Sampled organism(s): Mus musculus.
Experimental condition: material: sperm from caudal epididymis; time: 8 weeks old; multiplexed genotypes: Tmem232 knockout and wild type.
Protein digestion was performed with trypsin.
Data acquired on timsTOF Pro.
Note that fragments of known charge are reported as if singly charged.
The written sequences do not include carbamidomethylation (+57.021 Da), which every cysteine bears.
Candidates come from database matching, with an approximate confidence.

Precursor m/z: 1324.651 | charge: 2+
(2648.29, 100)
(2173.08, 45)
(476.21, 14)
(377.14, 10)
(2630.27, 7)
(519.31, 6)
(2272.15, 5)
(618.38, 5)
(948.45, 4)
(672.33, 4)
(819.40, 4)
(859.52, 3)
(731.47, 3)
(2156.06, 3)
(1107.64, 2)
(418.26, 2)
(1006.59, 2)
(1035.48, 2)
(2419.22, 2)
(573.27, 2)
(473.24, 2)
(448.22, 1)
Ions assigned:
377.14 b3
418.26 y4
448.22 a4
473.24 int PVFE
476.21 b4
519.31 y5
573.27 b5
618.38 y6
672.33 b6
731.47 y7
819.40 b7
859.52 y8
948.45 b8
1006.59 y9
1035.48 b9
1107.64 y10
2156.06 y20-NH3
2173.08 y20
2272.15 y21
2419.22 y22
2648.29 p
Candidate sequences: {"NDFVPVFESSSNSMTFQIVTGLTK": "very strong, 99%"}
Modified residues: none
Protein: CUB and zona pellucida-like domain-containing protein 1 (Cuzd1, P70412)
Location: 110-133
Measured neutral mass: 2647.287 Da
Order taken from the database: N1-D2, S10-M14, G21-K24